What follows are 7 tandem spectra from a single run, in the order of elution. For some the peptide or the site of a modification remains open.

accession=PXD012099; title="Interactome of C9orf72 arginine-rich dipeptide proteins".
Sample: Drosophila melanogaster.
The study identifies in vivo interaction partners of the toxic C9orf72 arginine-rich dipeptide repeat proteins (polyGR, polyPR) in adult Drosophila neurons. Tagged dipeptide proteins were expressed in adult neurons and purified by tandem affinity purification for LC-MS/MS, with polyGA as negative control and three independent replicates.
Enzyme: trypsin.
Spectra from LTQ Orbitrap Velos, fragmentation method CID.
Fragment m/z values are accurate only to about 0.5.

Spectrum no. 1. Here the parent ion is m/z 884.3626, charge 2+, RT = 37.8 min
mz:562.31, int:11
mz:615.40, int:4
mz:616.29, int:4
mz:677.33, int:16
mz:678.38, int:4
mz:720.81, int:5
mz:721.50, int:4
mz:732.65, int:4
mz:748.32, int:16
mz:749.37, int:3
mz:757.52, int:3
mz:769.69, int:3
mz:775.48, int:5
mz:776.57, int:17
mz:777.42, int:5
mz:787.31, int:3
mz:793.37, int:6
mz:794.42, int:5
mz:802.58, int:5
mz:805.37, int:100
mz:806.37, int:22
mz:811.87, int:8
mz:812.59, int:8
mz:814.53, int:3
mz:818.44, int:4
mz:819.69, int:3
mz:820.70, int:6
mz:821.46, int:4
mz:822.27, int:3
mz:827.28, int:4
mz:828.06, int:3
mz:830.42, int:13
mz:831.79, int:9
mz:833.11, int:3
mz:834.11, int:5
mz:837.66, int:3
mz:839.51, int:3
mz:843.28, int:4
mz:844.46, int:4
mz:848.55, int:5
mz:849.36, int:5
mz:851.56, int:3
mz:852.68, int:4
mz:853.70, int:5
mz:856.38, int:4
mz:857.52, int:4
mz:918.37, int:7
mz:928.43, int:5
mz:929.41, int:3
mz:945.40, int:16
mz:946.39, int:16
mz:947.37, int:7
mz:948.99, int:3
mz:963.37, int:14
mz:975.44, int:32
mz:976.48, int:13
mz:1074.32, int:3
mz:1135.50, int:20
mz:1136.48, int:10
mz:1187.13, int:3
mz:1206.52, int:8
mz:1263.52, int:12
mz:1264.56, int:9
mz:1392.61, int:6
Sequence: NTC(+57.02)EGAC(+57.02)GIGADC(+57.02)NLR
Confidence: very high
Calculated monoisotopic mass: 1766.7134 Da
Intensity explained: 64%
Bond coverage: 10 of 15
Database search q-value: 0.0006
Protein match: Asperous, isoform A (aspr, Q9W5X1)
Fragment annotation:
  562.31 y4
  677.33 y5 +D
  748.32 y6 +A
  805.37 y7 +G
  918.37 y8 +I
  975.44 y9 +G
  1135.50 y10 +C(+57.02)
  1206.52 y11 +A
  1263.52 y12 +G
  1392.61 y13 +E
  793.37 b7
  963.37 b9 +GI
  787.31 y7-H2O
  945.40 b9-H2O
  946.39 b9-NH3
  1074.32 b11-NH3
  678.38 y5 M+1
  749.37 y6 M+1
  806.37 y7 M+1
  947.37 b9-NH3 M+1
  976.48 y9 M+1
  1136.48 y10 M+1
  1264.56 y12 M+1

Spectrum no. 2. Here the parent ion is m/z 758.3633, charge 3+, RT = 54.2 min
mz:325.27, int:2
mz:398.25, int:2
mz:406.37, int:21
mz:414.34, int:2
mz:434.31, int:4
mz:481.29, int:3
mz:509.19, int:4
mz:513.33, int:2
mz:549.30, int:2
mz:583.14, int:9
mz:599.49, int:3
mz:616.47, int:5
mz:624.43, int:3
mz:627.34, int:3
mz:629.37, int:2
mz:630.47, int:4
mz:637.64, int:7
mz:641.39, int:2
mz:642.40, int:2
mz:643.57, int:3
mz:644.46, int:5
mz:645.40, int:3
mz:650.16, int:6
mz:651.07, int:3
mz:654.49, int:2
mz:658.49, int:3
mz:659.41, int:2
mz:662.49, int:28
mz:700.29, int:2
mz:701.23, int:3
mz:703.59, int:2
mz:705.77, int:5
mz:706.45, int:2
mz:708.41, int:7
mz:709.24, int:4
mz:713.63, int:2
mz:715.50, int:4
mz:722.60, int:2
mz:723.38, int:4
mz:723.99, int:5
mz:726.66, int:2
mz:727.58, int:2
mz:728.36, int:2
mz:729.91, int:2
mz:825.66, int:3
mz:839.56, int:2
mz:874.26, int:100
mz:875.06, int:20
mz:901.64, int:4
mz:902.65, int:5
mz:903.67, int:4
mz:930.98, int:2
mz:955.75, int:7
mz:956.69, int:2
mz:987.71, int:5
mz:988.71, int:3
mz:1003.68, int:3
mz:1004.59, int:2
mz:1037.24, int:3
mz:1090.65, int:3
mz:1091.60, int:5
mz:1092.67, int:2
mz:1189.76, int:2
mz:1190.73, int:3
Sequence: EAYYPYSTTPNKVEAWEPK
Confidence: high
Calculated monoisotopic mass: 2272.0688 Da
Intensity explained: 39%
Bond coverage: 7 of 18
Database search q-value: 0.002
Protein match: NADH dehydrogenase [ubiquinone] 1 alpha subcomplex subunit 12 (ND-B17.2, Q9VQD7)
Fragment annotation:
  630.47 y5
  599.49 y10(2+)
  825.66 y14(2+)
  583.14 y15(3+) +P
  1037.24 y17(2+) +YY
  624.43 b5
  644.46 b11(2+)
  708.41 b12(2+) +K
  509.19 b4-H2O
  874.26 y15(2+) or b7

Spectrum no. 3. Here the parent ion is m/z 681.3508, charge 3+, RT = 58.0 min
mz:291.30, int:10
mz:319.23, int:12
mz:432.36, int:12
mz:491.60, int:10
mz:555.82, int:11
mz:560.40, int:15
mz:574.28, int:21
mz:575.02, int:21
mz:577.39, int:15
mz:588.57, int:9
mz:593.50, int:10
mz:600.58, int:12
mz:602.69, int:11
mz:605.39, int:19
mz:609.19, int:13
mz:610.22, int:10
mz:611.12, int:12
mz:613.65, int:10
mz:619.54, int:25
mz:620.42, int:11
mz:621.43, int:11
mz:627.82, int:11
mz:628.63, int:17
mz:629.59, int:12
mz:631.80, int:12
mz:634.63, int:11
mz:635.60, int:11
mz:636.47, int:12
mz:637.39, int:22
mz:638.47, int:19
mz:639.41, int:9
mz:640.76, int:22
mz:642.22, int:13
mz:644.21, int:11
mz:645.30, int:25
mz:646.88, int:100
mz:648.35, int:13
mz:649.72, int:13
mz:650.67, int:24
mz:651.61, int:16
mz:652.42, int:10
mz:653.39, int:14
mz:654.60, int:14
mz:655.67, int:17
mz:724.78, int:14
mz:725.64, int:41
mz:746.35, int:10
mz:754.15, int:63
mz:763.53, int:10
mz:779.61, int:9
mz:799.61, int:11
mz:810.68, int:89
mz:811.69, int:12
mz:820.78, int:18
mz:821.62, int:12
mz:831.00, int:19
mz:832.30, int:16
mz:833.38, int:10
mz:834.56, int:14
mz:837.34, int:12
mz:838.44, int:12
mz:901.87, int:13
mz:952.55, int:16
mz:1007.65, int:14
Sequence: unassigned

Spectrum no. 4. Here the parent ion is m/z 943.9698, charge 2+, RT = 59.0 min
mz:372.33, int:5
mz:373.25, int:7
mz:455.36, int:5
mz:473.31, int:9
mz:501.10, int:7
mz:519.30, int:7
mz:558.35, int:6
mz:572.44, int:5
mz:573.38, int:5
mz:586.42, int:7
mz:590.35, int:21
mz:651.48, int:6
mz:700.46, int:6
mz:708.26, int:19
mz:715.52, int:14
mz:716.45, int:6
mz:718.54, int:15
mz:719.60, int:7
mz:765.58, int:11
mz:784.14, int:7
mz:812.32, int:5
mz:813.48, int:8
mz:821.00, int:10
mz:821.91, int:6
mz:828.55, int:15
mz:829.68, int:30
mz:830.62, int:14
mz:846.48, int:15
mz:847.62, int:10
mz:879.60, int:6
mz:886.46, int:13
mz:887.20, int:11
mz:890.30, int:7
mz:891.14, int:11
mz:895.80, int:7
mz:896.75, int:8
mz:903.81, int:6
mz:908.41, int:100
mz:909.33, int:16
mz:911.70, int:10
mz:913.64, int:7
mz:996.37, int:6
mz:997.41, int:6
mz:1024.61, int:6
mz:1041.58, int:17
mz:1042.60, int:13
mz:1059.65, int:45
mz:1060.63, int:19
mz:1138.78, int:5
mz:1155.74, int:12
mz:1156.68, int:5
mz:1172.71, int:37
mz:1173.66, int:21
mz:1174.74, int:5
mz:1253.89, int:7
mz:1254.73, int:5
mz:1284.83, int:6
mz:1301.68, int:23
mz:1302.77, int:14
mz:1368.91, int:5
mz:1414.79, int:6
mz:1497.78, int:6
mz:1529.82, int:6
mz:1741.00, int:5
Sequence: DIEDLELNVQKAEQDK
Confidence: very high
Calculated monoisotopic mass: 1885.9269 Da
Intensity explained: 60%
Bond coverage: 13 of 15
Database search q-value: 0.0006
Fragment annotation:
  519.30 y4
  590.35 y5 +A
  718.54 y6 +K
  846.48 y7 +Q
  1059.65 y9 +NV
  1172.71 y10 +L
  1301.68 y11 +E
  651.48 y11(2+)
  1414.79 y12 +L
  708.26 y12(2+)
  1529.82 y13 +D
  765.58 y13(2+)
  886.46 y15(2+) +IE
  473.31 b4
  586.42 b5 +L
  715.52 b6 +E
  1041.58 b9 +LNV
  1368.91 b12 +QKA
  1497.78 b13 +E
  813.48 b14(2+) +Q
  1741.00 b15 +D
  372.33 y3-H2O
  373.25 y3-NH3
  572.44 y5-H2O
  573.38 y5-NH3
  700.46 y6-H2O
  1155.74 y10-NH3
  1284.83 y11-NH3
  821.00 y14-H2O(2+)
  455.36 b4-H2O
  1024.61 b9-NH3
  558.35 a5
  828.55 b7 or y7-H2O
  716.45 b6 M+1
  719.60 y6 M+1
  847.62 y7 M+1
  1060.63 y9 M+1
  1156.68 y10-NH3 M+1
  1173.66 y10 M+1
  1302.77 y11 M+1

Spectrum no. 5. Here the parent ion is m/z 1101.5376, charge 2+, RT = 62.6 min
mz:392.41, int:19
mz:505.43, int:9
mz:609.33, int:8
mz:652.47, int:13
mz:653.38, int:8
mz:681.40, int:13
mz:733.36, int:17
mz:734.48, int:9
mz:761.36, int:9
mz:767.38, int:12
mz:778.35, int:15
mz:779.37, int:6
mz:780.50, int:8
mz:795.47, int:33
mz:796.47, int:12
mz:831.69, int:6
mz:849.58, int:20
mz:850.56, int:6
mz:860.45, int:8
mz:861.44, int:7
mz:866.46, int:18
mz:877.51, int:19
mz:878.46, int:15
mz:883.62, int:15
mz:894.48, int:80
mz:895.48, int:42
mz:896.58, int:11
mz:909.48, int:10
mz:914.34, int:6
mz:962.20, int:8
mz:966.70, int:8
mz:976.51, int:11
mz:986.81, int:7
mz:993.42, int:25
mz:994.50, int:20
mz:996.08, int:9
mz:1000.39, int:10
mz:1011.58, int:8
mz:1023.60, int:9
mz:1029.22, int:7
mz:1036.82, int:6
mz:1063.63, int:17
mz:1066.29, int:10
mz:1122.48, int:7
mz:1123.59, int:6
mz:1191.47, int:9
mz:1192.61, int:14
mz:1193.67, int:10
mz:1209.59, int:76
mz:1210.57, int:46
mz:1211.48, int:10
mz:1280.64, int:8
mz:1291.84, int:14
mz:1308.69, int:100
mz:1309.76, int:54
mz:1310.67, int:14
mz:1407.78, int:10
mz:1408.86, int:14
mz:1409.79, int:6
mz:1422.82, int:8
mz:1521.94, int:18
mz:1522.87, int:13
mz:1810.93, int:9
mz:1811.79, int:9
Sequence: QFNDFKNEK(+42.01)DVYEKLDK
Confidence: high
Calculated monoisotopic mass: 2201.0641 Da
Intensity explained: 41%
Bond coverage: 6 of 16
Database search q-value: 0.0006
Protein match: Olfactory-specific 9 (OS9, Q9I7M1)
Fragment annotation:
  795.47 y6
  1308.69 y10
  1422.82 y11 +N
  849.58 y13(2+) +FK
  652.47 b5
  780.50 b6 +K
  1023.60 b8 +NE
  1407.78 b11 +K(+42.01)DV
  778.35 y6-NH3
  1810.93 b14-NH3
  866.46 a7
  1280.64 a10
  505.43 y8(2+) or b4
  877.51 b7-NH3 or y7-NH3
  894.48 b7 or y7
  779.37 y6-NH3 M+1
  796.47 y6 M+1
  1309.76 y10 M+1
  1811.79 b14-NH3 M+1

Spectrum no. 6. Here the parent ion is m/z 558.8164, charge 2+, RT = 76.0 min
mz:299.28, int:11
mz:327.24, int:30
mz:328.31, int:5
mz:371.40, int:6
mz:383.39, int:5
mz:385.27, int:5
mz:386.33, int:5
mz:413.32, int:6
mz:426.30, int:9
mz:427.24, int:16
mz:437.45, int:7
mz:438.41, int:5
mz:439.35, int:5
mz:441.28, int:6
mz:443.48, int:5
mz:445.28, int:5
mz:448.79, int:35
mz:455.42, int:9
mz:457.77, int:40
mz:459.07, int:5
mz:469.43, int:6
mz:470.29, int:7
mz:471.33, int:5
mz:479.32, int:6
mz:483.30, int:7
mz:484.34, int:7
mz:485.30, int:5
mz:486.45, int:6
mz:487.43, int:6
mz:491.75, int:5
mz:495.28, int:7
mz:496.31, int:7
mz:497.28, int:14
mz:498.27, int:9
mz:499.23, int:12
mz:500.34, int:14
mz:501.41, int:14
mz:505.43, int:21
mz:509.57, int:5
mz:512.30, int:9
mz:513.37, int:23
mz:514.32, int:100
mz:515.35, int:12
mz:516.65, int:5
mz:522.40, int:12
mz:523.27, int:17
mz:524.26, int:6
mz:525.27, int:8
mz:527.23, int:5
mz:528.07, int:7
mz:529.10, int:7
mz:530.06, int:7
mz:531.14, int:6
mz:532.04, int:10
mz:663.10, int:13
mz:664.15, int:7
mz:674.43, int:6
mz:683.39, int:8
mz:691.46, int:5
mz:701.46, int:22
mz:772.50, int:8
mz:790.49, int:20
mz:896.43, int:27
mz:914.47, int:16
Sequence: none found

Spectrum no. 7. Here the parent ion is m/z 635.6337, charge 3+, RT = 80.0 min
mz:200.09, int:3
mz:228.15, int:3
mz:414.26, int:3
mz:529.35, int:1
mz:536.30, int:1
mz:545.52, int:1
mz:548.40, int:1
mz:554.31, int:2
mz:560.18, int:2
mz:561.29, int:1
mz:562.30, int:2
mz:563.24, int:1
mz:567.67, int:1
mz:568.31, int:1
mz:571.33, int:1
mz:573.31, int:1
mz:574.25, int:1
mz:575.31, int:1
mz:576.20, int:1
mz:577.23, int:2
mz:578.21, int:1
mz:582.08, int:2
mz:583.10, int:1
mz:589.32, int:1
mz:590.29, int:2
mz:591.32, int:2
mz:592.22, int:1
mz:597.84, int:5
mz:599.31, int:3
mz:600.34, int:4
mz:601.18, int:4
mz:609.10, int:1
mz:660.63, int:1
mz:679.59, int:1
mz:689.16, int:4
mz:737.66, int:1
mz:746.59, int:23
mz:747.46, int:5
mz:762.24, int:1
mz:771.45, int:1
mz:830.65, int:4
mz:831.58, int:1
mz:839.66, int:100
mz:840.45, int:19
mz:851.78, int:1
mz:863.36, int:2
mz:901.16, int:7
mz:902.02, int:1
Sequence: NLWDEISAIADDDKDGK
Confidence: high
Calculated monoisotopic mass: 1903.8800 Da
Intensity explained: 61%
Bond coverage: 4 of 16
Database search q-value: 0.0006
Protein match: GH15296p (Scp1, Q8MSI2)
Fragment annotation:
  689.16 y13(2+)
  746.59 y14(2+) +D
  839.66 y15(2+) +W
  597.84 y16(3+) +L
  228.15 b2 +NL
  414.26 b3 +W
  200.09 a2